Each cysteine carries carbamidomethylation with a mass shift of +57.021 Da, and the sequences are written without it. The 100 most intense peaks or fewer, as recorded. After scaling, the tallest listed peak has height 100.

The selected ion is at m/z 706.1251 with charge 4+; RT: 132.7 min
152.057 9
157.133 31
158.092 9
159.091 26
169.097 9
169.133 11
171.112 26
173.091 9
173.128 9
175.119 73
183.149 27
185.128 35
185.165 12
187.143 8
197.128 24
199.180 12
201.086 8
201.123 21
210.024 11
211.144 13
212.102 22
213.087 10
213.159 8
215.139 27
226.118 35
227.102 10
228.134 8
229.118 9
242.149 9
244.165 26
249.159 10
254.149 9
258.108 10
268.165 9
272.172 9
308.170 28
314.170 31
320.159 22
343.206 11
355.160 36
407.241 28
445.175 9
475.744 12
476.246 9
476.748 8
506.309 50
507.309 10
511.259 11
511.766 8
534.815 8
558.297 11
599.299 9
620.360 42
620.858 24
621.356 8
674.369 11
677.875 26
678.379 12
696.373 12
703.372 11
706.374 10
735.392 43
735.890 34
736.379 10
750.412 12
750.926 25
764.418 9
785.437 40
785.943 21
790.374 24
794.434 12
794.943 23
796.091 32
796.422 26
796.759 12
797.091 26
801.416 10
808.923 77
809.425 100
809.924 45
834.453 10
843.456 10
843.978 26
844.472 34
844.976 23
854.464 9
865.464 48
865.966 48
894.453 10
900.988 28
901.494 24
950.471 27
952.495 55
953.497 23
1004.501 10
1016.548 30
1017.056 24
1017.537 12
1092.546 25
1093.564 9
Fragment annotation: {"175.12": "y1 +R", "620.36": "y12 2+", "677.88": "y13 2+ +D", "735.39": "y14 2+ +D", "808.92": "y15 2+ +F", "865.46": "y16 2+ +L", "900.99": "y17 2+ +A", "171.11": "b2 +GI", "308.17": "b3 +H", "407.24": "b4 +V", "506.31": "b5 +V", "950.47": "b9", "475.74": "b9 2+", "511.26": "b10 2+ +A", "1092.55": "b11 +A", "158.09": "y1-NH3", "696.37": "y6-NH3", "226.12": "internal APG", "242.15": "internal AGL", "258.11": "internal DAA", "445.18": "internal PTMD", "476.25": "b9 2+ iso1", "476.75": "b9 2+ iso2", "507.31": "b5 iso1", "511.77": "b10 2+ iso1", "620.86": "y12 2+ iso1", "621.36": "y12 2+ iso2", "678.38": "y13 2+ iso1", "735.89": "y14 2+ iso1", "809.43": "y15 2+ iso1", "809.92": "y15 2+ iso2", "865.97": "y16 2+ iso1", "901.49": "y17 2+ iso1"}
Candidates:
#1 GIHVVPTMDAALFDDTAGLLAPGRLDR - 90%
Mods: none
Chemical formula: C124H201N35O38S
Theoretical neutral mass: 2820.4592 Da
Mass error: +4.3 ppm
Matched intensity: 45%
Bond coverage: 12 of 26
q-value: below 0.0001
Measured neutral mass: 2820.471 Da
Residues whose order the peaks leave open: G1-I2, P6-D9, T16-D26

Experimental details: Species in the dataset: Alteromonas macleodii and Ruegeria pomeroyi DSS-3. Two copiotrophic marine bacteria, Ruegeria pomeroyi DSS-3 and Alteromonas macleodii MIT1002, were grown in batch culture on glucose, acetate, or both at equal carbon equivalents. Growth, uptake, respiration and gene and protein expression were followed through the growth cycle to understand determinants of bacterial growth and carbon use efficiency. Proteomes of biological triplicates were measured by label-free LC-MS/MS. Conditions of this sample: strain: DSS-3; material: cells; medium: glucose + acetate. Protease for the digest: trypsin. Acquisition was done on Orbitrap Fusion.